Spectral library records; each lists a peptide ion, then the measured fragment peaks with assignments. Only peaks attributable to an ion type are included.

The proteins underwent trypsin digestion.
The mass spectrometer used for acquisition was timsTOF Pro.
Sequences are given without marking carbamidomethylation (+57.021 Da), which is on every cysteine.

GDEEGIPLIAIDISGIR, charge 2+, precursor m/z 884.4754
302.093 2 b3
316.111 1 internal EEG
324.229 1 internal IPL
413.127 3 b4-18
470.149 7 b5-18
488.159 11 b5
545.338 4 y5
573.250 21 a6
583.233 11 b6-18
601.243 27 b6
660.365 7 y6
773.448 8 y7
811.385 3 b8
844.487 16 y8
924.467 5 b9
957.570 8 y9
1167.705 100 y11
Estimated probability: 99%

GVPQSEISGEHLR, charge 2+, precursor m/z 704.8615
406.219 1 y7^2+
425.263 2 y3
442.191 4 internal PQSE
569.282 6 y10-18^2+
569.775 4 y10-17^2+
611.321 7 y5
617.811 6 b12^2+
642.304 1 internal PQSEIS
695.854 1 parent-18^2+
698.356 11 y6
811.435 7 y7
940.481 3 y8
1027.517 18 y9
1155.576 7 y10
1217.594 7 b12-17
1252.623 100 y11
Estimated probability: 99%

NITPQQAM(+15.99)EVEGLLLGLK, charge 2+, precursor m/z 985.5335
226.119 1 internal PQ
228.134 1 b2
317.217 1 y3
329.177 3 b3
354.174 2 internal PQQ
543.387 2 y5
682.351 2 b6
713.489 3 y7
736.357 6 b7-17
753.384 2 b7
842.545 2 y8
1288.708 2 y12
1623.877 4 y15-18
1641.885 100 y15
1724.904 4 y16-18
1742.929 44 y16
1855.993 3 y17
1970.056 81 parent
Estimated probability: 99%

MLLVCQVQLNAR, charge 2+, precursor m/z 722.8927
217.136 3 a2
245.134 5 b2
260.105 1 internal VC
358.213 15 b3
360.197 4 y3
373.187 6 internal LVC
388.165 3 internal VCQ
429.287 3 a4
457.283 4 b4
473.283 9 y4
601.337 30 y5
617.309 3 b5
700.411 37 y6
745.366 2 b6
811.448 6 y7-17
828.465 26 y7
971.468 11 y8-17
972.496 2 b8
988.496 100 y8
1070.531 4 y9-17
1087.563 40 y9
1200.645 14 y10
1444.767 4 parent
Estimated probability: 99%